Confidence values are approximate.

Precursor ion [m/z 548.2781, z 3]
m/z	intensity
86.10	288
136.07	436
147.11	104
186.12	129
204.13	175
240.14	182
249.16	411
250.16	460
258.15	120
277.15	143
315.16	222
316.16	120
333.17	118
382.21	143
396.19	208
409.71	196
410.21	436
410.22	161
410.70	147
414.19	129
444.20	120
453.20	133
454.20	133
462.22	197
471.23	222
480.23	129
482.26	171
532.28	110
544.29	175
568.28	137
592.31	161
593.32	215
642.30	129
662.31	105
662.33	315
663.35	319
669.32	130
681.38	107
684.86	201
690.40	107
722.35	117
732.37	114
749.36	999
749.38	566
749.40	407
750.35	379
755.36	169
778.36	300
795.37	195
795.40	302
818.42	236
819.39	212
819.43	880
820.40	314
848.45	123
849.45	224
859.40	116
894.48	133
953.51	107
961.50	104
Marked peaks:
m/z 86.10: immonium L/I
m/z 147.11: y1
m/z 186.12: y2-H2O
m/z 204.13: y2
m/z 258.15: a3
m/z 315.16: y3-H2O
m/z 333.17: y3
m/z 382.21: int VQGP
m/z 396.19: b4-H2O
m/z 414.19: b4
m/z 444.20: y4-H2O
m/z 453.20: b5-H2O
m/z 454.20: b5-NH3
m/z 462.22: y4
m/z 471.23: b5
m/z 568.28: b6
m/z 662.33: y6
m/z 663.35: b7-H2O
m/z 749.36: y7
m/z 778.36: b8-NH3
m/z 795.40: b8
m/z 848.45: y8
m/z 894.48: b9
Potential peptides:
  EGVQGPLNVSLSEEGK - very high, 99%
Formula: C69H115N19O27
Matched intensity: 37%
Backbone bonds with an ion: 10 of 15
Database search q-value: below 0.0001
Source protein: Nucleoprotein TPR (TPR, P12270)
Location: 1176-1191
Protein's organism: Homo sapiens
Stretches of unproven order: E1-Q4, L7-N8, L11-S12

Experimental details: The sample analysed here came from Homo sapiens. Experimental condition: strain: 201B7 induced pluripotent stem cell line (passage 32); material: cell lysate tryptic digest. The peptides result from digestion with trypsin. Recorded on TripleTOF 5600.